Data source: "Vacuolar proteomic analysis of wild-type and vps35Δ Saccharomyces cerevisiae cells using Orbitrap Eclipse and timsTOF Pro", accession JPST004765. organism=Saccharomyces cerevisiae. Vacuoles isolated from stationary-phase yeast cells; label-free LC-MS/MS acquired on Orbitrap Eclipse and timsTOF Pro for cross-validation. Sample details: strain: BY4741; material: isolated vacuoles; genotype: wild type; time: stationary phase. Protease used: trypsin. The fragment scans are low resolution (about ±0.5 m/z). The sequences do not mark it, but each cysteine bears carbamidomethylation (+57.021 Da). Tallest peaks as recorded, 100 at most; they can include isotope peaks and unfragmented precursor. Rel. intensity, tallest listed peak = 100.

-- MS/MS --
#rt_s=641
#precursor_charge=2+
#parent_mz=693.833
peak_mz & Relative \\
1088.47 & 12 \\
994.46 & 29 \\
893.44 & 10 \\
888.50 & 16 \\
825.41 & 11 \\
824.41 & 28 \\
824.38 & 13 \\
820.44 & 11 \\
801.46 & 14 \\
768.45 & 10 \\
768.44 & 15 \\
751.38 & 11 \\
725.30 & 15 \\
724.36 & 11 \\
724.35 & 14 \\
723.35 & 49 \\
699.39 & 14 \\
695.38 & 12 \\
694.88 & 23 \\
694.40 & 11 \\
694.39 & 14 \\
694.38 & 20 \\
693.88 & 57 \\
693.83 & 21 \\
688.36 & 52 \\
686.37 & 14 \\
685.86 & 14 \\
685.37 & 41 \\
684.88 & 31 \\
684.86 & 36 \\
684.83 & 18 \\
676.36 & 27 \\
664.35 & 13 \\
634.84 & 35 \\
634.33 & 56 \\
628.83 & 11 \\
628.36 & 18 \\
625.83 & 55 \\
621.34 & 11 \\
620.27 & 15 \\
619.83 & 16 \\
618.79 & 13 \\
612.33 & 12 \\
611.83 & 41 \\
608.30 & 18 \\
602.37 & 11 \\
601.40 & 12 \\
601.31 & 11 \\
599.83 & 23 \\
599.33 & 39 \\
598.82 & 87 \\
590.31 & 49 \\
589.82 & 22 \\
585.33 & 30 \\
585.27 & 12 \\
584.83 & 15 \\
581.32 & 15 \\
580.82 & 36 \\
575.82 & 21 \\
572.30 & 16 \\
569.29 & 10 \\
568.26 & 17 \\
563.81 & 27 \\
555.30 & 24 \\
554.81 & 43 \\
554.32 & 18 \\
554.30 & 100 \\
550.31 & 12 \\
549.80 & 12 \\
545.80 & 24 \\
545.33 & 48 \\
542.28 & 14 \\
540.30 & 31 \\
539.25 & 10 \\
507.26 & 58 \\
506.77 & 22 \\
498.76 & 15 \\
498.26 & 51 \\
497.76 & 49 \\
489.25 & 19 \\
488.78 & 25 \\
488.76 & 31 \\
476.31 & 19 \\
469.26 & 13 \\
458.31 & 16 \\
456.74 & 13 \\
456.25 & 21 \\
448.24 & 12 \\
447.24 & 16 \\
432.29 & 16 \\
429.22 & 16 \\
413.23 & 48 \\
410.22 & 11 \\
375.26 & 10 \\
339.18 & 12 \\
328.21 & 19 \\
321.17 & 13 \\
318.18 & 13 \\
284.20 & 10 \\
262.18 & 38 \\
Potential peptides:
1. NSHNNGVTSTLAAT [secure]
Elemental formula: C55H91N19O23
Theoretical neutral mass: 1385.6535 Da
Bond coverage: 9 of 13
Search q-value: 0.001
Organism: Saccharomyces cerevisiae
Specificity: one end was not made by the enzyme
Stretches of unproven order: N1-H3, G6-V7
Peak labels: y3 = 262.18, b3-H2O = 321.17, b3 = 339.18, y4 = 375.26, y5 = 476.31, a5 = 539.25, b5-NH3 = 550.31, b12²⁺ = 598.82, b13²⁺ = 634.33, y7 = 664.35, precursor-H2O²⁺ = 684.86, b7 = 723.35, b7 iso1 = 724.35, y9 = 820.44, b8 = 824.41, b8 iso1 = 825.41, b9-H2O = 893.44, b10-H2O = 994.46